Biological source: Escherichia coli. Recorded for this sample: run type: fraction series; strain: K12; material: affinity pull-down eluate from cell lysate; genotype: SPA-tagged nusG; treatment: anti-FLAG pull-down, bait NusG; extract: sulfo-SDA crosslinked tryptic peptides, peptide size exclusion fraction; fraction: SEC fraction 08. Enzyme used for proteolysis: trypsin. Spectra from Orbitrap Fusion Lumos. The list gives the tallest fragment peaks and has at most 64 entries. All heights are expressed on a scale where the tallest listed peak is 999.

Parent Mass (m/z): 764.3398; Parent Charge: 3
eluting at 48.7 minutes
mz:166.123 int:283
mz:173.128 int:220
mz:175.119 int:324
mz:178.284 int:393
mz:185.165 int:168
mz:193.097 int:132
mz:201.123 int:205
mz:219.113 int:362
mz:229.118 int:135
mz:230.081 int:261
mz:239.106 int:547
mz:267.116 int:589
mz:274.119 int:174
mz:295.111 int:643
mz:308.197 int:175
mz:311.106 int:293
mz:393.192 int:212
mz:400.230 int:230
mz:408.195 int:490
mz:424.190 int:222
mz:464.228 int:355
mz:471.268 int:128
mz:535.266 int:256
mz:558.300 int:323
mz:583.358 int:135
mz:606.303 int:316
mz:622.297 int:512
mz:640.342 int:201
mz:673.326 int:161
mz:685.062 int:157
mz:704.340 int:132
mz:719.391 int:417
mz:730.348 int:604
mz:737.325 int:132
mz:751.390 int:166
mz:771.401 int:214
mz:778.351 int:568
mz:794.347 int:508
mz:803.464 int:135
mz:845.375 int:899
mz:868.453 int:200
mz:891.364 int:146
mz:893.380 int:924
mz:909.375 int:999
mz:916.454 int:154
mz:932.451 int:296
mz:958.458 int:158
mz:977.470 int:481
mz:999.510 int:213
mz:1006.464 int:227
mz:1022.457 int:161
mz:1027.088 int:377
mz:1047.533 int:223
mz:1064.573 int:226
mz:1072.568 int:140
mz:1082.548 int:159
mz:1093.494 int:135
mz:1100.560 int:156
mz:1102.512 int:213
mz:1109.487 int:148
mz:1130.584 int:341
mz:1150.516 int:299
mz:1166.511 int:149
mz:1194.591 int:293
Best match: YMLVDGQGNFGSIDGDSAAAM[Oxidation]R [confident]
Calculated mass: 2289.9994 Da
Precursor mass error: -0.8 ppm
Share of listed intensity explained: 43%
Protein match: DNA gyrase subunit A (gyrA, P0AES4)
Organism: Escherichia coli
Precursor neutral mass: 2289.998 Da
Fragment assignments: y_1 (175.119); y_3 (393.192); y_4 (464.228); y_5 (535.266); y_7 (737.325); y_8 (794.347); y_9 (909.375); y_10 (1022.457); y_11 (1109.487); y_12 (1166.511); b_2 (295.111); b_3 (408.195); b_5 (622.297); y_4-CH4SO (400.230); y_5-CH4SO (471.268); y_6-CH4SO (558.300); y_7-CH4SO (673.326); y_8-CH4SO (730.348); y_9-CH4SO (845.375); y_9-H2O (891.364); y_10-CH4SO (958.458); y_12-CH4SO (1102.512); a_2 (267.116)